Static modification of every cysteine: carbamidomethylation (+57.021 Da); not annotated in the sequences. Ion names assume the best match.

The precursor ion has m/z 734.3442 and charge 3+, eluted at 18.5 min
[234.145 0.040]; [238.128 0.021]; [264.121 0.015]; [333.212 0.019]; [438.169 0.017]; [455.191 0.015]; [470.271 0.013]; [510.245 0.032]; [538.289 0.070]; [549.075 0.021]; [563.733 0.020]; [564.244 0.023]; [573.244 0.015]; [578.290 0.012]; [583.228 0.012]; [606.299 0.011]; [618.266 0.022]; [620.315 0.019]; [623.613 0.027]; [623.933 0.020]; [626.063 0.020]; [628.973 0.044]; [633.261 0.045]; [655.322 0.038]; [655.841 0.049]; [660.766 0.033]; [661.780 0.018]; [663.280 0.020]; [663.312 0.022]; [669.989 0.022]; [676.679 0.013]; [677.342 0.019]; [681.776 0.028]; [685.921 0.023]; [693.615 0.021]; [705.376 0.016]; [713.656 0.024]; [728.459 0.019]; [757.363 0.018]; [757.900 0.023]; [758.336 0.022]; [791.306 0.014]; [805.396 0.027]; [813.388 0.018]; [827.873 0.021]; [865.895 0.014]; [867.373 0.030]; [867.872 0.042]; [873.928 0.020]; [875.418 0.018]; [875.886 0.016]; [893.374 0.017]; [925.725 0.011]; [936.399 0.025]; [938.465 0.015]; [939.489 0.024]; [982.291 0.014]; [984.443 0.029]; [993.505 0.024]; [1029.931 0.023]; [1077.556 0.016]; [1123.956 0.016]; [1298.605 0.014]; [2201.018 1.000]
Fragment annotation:
| m/z | ion |
|---|---|
| 234.145 | y2 |
| 333.212 | y3 |
| 470.271 | y4 |
| 538.289 | y11(2+) |
| 805.396 | y17(2+) |
| 873.928 | y18(2+) |
| 455.191 | b4 |
| 663.280 | b6 |
| 563.733 | b11(2+) |
| 660.766 | b13(2+) |
| 984.443 | b20(2+) |
| 2201.018 | prec |
Best hit: SETHHAGGDAYHGGSGPLHVSK (0.90)
Matched intensity: 54%
Backbone bonds with an ion: 8 of 21
Protein: Choline dehydrogenase (CCNA_02725, A0A0H3CBD0)
Protein positions: 129-150
Organism: Caulobacter vibrioides
Order not fixed by the main ion series: S1-H4, G7-Y11, H12-G13, G14-L18, S21-K22

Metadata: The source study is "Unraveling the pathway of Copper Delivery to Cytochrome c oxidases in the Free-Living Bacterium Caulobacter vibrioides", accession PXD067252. The sample derives from Caulobacter vibrioides NA1000. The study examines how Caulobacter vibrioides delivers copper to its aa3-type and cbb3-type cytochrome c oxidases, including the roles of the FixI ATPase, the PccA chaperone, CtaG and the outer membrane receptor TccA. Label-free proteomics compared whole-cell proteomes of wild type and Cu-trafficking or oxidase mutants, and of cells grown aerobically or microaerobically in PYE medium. Sample conditions: strain: NA1000; material: whole cells. Digest: trypsin. Acquired on timsTOF Pro.